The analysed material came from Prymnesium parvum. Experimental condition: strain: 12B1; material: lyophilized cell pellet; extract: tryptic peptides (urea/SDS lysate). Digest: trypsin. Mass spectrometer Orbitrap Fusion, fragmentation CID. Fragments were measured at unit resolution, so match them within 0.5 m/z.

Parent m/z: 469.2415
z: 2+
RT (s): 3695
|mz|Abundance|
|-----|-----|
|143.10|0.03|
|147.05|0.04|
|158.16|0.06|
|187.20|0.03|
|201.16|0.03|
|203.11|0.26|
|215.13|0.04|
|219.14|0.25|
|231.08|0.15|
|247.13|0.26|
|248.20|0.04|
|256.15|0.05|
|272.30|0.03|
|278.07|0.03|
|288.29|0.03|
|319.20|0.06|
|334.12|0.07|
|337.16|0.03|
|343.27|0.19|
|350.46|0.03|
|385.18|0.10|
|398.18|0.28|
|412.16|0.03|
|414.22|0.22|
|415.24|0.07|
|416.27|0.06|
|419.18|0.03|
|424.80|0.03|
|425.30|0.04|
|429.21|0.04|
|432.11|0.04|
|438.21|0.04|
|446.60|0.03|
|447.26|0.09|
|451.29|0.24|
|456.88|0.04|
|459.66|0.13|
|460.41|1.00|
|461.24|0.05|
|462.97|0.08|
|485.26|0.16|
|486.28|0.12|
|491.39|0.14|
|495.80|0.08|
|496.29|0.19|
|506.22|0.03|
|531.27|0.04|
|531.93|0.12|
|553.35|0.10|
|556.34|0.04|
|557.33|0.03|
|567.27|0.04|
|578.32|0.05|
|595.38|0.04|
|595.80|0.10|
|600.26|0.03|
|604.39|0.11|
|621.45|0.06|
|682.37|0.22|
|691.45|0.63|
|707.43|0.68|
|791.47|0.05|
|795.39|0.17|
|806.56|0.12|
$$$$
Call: AAIEFQMK, 99%
Chemical formula: C42H68N10O12S
Intensity explained: 27%
Protein: Tetratricopeptide repeat protein 30 (AB1Y20_000279, A0AB34K5E6)
Protein's organism: Prymnesium parvum
Fragment ions:
y1 +K: 147.05
y2 +M: 278.07
y4 +FQ: 553.35
y5 +E: 682.37
y6 +I: 795.39
y6(2+): 398.18
b2 +AA: 143.10
b3 +I: 256.15
b4 +E: 385.18
b7 +FQM: 791.47
prec-H2O(2+): 460.41